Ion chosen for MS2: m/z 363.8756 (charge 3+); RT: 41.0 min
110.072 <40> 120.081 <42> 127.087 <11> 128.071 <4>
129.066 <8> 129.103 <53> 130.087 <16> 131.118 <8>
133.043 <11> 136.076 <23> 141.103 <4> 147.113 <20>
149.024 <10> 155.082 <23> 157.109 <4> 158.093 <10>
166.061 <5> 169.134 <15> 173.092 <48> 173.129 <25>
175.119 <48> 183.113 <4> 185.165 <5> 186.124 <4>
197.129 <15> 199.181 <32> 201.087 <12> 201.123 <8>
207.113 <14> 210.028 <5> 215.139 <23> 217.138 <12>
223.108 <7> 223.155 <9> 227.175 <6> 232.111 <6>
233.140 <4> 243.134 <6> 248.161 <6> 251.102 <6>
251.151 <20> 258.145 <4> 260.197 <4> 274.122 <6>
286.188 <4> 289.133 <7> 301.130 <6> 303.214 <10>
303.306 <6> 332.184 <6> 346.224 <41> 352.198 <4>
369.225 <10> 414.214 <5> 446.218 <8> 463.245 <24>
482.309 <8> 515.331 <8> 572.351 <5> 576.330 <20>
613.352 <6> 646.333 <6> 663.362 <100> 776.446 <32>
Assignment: AEIISLC[+57.0215]KR, probability 99%
Mods: carbamidomethylation on C7 | Molecular formula: C46H84N14O14S | Precursor mass error: +3.4 ppm | Bond coverage: 7 of 8 | Source protein: Serrate RNA effector molecule homolog (Srrt, Q99MR6) | Taxon: Mus musculus | Precursor neutral mass: 1088.605 Da | Residues whose order the peaks leave open: A1-E2
Identified fragments: [(175.119, "y1+"), (303.214, "y2+"), (463.245, "y3+"), (576.330, "y4+"), (663.362, "y5+"), (332.184, "y5++"), (776.446, "y6+"), (201.087, "b2+"), (157.109, "y1-H2O+"), (158.093, "y1-NH3+"), (286.188, "y2-NH3+"), (446.218, "y3-NH3+"), (646.333, "y5-NH3+"), (173.092, "a2+"), (133.043, "imm. C(cam)")]

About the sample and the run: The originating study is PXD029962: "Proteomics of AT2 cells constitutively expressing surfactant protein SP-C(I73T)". The origin of the sample is Mus musculus. Experimental condition: strain: C57BL/6J; material: isolated lung alveolar type 2 cells; genotype: wild type (WT/CreERT). The protein sample was treated with trypsin for digestion. The instrument was Q Exactive HF, and the fragmentation method was HCD.